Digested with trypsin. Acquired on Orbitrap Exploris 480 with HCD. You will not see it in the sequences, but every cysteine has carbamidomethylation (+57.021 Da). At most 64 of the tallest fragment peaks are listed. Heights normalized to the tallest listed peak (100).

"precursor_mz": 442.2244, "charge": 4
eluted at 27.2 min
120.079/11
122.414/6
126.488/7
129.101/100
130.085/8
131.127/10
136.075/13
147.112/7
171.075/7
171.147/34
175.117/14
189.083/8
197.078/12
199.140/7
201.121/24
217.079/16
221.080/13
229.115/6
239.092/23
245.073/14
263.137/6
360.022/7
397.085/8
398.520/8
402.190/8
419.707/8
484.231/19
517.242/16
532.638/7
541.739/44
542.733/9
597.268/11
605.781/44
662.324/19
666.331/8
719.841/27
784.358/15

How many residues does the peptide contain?
The peptide has 14 residues.

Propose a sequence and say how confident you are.
VVEDLKDESEQYRR
How sure: near certain, 99%
Competing matches: nothing close

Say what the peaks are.
605.781 is y9++ | 541.739 is y8++ | 171.147 is a2+ | 719.841 is y11++ | 484.231 is y7++ | 662.324 is y10++ | 784.358 is y12++ | 175.117 is y1+ | 136.075 is immonium Y | 597.268 is y9-NH3++ | 419.707 is y6++ | 199.140 is b2+

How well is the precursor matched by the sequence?
The error is +2.4 ppm relative to the theoretical m/z of 442.2233.

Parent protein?
(thale cress) hypothetical protein (AN1_LOCUS26742, A0A654GF01), residues 818 to 831 (other genes whose proteins hold it: 2).

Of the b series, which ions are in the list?
b2.

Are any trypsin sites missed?
After K6 and R13; 2 in total.